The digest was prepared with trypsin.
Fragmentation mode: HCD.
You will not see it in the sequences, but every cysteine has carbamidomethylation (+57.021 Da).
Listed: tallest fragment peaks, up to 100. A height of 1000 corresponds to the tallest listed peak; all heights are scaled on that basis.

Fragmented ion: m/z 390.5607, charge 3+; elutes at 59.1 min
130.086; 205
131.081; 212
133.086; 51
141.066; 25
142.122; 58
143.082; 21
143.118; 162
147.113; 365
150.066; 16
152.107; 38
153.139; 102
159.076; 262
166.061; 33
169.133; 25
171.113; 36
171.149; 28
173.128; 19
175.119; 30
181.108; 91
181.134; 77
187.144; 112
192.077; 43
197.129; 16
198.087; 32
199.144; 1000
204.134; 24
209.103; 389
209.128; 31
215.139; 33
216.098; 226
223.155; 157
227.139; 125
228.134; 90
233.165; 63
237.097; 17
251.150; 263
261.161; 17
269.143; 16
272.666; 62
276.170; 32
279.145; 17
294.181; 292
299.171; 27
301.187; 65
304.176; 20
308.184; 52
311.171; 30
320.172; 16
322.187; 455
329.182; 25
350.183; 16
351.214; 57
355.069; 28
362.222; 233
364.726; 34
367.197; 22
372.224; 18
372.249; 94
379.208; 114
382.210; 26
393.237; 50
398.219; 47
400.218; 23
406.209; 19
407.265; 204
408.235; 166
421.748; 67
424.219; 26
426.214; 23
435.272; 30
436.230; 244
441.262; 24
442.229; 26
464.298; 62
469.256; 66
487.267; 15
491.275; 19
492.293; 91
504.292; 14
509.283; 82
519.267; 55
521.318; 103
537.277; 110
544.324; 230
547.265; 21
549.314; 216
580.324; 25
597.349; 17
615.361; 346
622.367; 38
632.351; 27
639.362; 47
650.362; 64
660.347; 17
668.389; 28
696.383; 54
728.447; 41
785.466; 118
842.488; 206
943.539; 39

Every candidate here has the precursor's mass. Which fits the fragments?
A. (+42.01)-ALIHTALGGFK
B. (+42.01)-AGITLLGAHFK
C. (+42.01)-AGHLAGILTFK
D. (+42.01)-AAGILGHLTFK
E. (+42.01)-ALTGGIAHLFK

Answer: E

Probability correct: 0.99
Assignments: y1 147.113, y2 294.181, y3 407.265, y3++ 204.134, y4 544.324, y4++ 272.666, y5 615.361, y5++ 308.184, y6 728.447, y6++ 364.726, y7 785.466, y7++ 393.237, y8 842.488, y8++ 421.748, y9 943.539, b2 227.139, b5 442.229, b8++ 382.210, y1-NH3 130.086, y2-H2O 276.170, b2-H2O 209.128, b4-H2O 367.197, b5-H2O 424.219, a2 199.144, TGG-H2O internal 198.087, TGG internal 216.098, GGI internal 228.134, GGIA internal 299.171, IAH internal 322.187, LTGG internal 329.182, GIAH internal 379.208, HLF internal 398.219, IAHL internal 435.272, AHLF internal 469.256